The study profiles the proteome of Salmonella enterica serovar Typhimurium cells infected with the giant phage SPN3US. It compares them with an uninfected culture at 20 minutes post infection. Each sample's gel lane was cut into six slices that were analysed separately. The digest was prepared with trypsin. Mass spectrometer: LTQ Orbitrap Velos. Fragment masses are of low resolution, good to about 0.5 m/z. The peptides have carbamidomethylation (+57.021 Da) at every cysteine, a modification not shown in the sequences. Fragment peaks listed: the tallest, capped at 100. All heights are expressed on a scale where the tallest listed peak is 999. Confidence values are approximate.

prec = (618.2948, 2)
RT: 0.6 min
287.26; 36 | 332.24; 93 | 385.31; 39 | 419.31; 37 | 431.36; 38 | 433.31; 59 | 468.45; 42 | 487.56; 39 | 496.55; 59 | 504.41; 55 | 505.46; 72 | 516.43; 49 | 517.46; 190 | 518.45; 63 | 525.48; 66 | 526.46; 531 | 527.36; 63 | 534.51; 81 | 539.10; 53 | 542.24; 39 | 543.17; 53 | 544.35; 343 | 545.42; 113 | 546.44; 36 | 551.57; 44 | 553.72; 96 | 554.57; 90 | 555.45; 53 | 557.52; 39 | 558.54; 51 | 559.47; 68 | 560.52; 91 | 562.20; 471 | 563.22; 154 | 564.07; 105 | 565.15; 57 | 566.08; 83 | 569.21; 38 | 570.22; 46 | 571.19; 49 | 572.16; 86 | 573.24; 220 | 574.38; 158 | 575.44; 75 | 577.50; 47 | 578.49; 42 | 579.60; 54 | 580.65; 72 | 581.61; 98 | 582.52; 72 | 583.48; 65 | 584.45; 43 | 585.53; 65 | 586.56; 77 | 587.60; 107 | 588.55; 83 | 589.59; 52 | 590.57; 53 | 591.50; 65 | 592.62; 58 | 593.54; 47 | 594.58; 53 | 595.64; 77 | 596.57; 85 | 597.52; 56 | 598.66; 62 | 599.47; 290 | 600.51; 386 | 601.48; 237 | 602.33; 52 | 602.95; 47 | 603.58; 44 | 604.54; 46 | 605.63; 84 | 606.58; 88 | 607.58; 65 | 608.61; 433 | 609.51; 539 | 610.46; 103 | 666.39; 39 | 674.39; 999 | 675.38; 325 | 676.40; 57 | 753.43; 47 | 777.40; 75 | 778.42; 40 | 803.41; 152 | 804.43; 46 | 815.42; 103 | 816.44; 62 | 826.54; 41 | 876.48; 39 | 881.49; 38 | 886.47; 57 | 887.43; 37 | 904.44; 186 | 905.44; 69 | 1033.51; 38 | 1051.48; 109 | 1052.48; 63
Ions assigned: 674.39 -> y6 | 803.41 -> y7 +E | 904.44 -> y8 +T | 1051.48 -> y9 +F | 526.46 -> y9++ | 332.24 -> b3 +AIF | 433.31 -> b4 +T | 562.20 -> b5 +E | 886.47 -> y8-H2O | 517.46 -> y9-H2O++ | 544.35 -> b5-H2O | 609.51 -> precursor-H2O++ | 545.42 -> b5-H2O iso1 | 563.22 -> b5 iso1 | 675.38 -> y6 iso1 | 804.43 -> y7 iso1 | 905.44 -> y8 iso1 | 1052.48 -> y9 iso1
Likeliest peptide: AIFTEPDGETR, probability 99%
PTMs: none; Elemental formula: C53H82N14O20; Error: -6.4 ppm; Matched intensity: 42%; Bond coverage: 4 of 10; Order not shown by the fragments: A1-I2, P6-R11